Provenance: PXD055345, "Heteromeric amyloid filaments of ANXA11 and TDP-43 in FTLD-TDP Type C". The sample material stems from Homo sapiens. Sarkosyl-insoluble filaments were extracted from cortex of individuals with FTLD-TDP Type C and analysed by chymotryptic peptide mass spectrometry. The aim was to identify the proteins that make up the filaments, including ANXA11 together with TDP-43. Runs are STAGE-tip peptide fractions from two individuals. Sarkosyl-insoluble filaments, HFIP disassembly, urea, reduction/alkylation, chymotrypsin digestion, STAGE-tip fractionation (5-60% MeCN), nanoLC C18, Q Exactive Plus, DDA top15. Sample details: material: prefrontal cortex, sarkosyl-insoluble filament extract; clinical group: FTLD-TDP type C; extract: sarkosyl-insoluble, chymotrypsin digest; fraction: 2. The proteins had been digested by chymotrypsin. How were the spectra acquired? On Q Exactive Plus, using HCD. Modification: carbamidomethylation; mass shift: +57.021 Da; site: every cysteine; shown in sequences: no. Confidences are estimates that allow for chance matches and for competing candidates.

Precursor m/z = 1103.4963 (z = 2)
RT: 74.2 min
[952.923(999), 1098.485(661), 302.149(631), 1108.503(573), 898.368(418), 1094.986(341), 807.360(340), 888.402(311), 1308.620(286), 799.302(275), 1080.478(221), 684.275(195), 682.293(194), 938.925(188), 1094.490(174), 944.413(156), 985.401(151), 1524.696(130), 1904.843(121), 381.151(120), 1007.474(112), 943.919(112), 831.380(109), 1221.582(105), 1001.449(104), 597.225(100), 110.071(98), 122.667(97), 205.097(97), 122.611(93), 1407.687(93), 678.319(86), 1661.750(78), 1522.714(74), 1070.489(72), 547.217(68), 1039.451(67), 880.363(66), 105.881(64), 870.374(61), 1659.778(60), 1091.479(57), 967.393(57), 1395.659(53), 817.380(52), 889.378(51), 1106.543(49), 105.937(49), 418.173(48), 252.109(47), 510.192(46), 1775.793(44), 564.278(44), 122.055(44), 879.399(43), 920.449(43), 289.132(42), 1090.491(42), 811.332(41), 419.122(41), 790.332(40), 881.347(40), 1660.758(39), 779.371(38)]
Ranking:
#1 KCEEHDVSLPLSEHNEPW: 99%
Mods: only the fixed ones
Chemical formula: C95H140N26O33S
Precursor error: -0.7 ppm
Explained intensity: 85%
Bonds covered: 16 of 17
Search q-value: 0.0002
Species: Homo sapiens
Fragment ions: 952.923 b16^2, 1098.485 b9, 302.149 y2, 1108.503 y9, 898.368 b7, 1094.986 p-NH3^2, 888.402 b15^2, 1308.620 b11, 799.302 b6, 1080.478 b9-H2O, 684.275 b5, 682.293 y5, 1094.490 p-H2O^2, 944.413 b16-NH3^2, 985.401 b8, 1524.696 b13, 1904.843 b16, 381.151 EHN internal, 943.919 b16-H2O^2, 831.380 b14^2, 1221.582 y10, 1001.449 b17^2, 110.071 immonium H, 205.097 y1, 1407.687 y12, 678.319 PLSEHN internal, 1661.750 b14, 1522.714 y13, 1070.489 a9, 547.217 b4, 1039.451 y17^2, 880.363 b7-H2O, 870.374 a7, 1659.778 y14, 1091.479 y9-NH3, 967.393 b8-H2O, 1395.659 b12, 418.173 b3, 252.109 HN internal, 510.192 EHNE internal, 1775.793 b15, 564.278 PLSEH internal, 879.399 b15-H2O^2, 289.132 b2, 1090.491 y9-H2O, 811.332 y6, 419.122 CEE internal, 881.347 b7-NH3